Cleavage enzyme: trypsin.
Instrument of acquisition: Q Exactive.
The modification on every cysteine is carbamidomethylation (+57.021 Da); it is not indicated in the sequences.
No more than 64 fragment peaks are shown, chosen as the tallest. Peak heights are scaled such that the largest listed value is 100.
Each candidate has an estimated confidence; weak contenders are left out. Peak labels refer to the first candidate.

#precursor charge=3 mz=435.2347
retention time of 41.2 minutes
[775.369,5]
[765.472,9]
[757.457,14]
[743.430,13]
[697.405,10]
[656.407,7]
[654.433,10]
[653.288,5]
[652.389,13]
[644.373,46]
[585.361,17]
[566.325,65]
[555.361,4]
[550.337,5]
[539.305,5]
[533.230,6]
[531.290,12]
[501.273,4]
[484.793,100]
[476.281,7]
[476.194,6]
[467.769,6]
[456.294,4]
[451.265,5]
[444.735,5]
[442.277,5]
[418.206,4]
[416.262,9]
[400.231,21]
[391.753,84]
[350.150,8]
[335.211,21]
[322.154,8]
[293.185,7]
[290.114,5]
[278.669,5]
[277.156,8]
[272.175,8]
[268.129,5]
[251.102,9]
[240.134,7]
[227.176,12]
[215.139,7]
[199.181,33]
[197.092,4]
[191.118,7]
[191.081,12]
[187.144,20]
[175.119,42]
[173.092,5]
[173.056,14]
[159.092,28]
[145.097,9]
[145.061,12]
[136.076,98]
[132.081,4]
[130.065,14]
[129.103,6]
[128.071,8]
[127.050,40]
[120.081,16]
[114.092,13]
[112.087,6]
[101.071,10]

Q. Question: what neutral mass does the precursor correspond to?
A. (m/z − 1.00728) × 3 = 1302.682 Da.

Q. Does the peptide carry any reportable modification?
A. No, there is none to report.

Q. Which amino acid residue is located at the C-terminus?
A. Arginine (R)

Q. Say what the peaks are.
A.
| m/z | ion |
|---|---|
| 101.071 | immonium Q |
| 112.087 | immonium R-NH3 |
| 136.076 | immonium Y |
| 145.061 | a2 |
| 159.092 | immonium W |
| 173.056 | b2 |
| 175.119 | y1 |
| 199.181 | internal LL-CO |
| 227.176 | internal LL |
| 278.669 | y4++ |
| 322.154 | internal YW-CO |
| 335.211 | y5++ |
| 350.150 | internal YW |
| 391.753 | y6++ |
| 400.231 | y3 |
| 476.281 | y7-NH3++ |
| 484.793 | y7++ |
| 539.305 | y4-NH3 |
| 566.325 | y8++ |
| 652.389 | y5-NH3 |
| 765.472 | y6-NH3 |

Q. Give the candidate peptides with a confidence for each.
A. GDYWLLRPQR
Certainty: 99%
Next best: n/a

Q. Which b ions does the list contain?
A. b2.

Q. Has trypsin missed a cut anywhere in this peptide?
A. Zero missed sites.

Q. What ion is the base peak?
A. It is y7++ at m/z 484.793: the last 7 residues (WLLRPQR), charge 2+.